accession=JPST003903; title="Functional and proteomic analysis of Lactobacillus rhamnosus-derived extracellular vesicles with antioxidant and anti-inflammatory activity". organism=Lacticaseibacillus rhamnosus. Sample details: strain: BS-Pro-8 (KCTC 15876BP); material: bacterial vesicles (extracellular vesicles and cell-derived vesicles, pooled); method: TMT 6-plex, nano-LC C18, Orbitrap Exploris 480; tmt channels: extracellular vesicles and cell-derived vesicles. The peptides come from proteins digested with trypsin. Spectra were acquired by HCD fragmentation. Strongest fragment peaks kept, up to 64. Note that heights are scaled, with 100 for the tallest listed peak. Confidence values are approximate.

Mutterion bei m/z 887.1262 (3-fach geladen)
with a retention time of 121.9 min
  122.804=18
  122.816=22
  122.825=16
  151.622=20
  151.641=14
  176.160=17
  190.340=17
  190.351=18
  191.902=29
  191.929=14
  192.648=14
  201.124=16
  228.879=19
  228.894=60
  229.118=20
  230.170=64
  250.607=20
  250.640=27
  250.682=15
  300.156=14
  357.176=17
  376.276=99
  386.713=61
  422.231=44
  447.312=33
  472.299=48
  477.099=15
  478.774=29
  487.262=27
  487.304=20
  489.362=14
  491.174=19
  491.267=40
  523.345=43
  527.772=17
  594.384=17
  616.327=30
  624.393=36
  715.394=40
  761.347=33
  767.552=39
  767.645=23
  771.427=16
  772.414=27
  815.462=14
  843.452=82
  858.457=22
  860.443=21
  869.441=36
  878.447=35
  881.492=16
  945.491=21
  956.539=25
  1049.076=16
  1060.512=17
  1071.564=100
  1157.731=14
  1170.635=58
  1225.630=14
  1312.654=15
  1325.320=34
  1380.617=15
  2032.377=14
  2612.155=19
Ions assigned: whole tag 230.170, AID internal 300.156, GAID internal 357.176, y1 376.276, y2 523.345, b4 616.327, y3 624.393, b5 715.394, y4 771.427, b6 772.414, a7 815.462, b7 843.452, y5 858.457, y6-CH4SO 881.492, y6 945.491, b8 956.539, y7 1060.512, b9 1071.564, b10 1170.635, y10-CH4SO 1225.630, y11-CH4SO 1312.654
Hits:
  [TMT6plex]-NGTNVGAIDVISGATDSSM[Oxidation]TFK[TMT6plex] (confident, 99%)
Molecular formula: C107[13C]8H189N27[15N]2O40S
Theoretical neutral mass: 2658.3576 Da
Mass error: -0.3 ppm
Matched intensity: 42%
Backbone bonds with an ion: 14 of 21
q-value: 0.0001
Protein: FMN-binding domain-containing protein (BWR10_11045, A0A0E3CLJ0)
Residues: 133-154
Protein's organism: Lacticaseibacillus rhamnosus
Residues the ladder does not order: N1-N4, I11-T15